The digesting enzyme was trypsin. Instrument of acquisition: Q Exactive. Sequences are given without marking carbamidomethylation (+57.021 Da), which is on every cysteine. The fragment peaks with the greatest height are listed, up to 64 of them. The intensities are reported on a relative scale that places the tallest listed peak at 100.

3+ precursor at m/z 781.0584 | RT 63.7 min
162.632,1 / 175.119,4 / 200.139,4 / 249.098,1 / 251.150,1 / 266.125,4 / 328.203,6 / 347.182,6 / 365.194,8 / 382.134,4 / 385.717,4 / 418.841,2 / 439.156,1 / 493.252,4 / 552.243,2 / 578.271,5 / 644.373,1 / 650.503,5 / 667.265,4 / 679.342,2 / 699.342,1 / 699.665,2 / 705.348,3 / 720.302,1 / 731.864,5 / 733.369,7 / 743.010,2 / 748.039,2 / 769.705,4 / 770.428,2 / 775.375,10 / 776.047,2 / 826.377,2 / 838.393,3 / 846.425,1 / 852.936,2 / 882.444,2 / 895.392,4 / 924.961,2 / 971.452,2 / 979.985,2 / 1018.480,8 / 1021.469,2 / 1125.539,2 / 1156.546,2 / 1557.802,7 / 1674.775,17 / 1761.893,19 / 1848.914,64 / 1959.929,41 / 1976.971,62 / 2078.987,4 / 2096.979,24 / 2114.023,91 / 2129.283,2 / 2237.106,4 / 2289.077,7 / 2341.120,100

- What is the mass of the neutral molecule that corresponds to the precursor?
  Applying (m/z − 1.00728) × 3 yields 2340.153 Da.

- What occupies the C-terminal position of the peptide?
  Residue: arginine (R).

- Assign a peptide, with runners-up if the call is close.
  NLHQSGFSLSGSQIDDNIPRR, probability 0.99

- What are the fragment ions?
  175.119 y1+, 328.203 y5++, 770.428 y6+, 385.717 y6++, 679.342 y12++, 1557.802 y14+, 852.936 y15++, 1761.893 y16+, 1848.914 y17+, 924.961 y17++, 1976.971 y18+, 2114.023 y19+, 705.348 y19+++, 365.194 b3+, 493.252 b4+, 1959.929 y18-NH3+, 979.985 y18-H2O++, 2096.979 y19-NH3+, 347.182 b3-H2O+, 200.139 a2+, 775.375 precursor-NH3+++, 251.150 int(LH), 266.125 int(HQ)